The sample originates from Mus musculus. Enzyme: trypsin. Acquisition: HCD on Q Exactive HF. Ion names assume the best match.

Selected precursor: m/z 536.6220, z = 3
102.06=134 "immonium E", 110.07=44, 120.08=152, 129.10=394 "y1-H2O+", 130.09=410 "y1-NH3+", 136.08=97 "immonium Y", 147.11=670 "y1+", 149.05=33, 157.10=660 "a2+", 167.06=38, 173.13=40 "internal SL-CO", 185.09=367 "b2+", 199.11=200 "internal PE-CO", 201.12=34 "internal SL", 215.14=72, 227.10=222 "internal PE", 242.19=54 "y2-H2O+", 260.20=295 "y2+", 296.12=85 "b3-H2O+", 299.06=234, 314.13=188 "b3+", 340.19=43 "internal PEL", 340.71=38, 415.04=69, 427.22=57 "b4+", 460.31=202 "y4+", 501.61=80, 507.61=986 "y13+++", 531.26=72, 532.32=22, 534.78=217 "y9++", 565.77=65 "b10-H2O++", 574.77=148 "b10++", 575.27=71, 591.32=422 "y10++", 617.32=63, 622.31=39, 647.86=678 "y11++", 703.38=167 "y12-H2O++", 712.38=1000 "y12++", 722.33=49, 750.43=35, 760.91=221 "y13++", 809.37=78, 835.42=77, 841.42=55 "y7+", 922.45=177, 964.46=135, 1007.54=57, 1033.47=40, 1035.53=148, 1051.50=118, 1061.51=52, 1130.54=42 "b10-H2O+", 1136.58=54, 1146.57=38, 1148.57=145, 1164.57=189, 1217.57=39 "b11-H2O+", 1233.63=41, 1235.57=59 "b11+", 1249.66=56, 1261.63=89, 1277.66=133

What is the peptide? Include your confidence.
SPELLARYCDSLLK
Conf.: near certain, 99%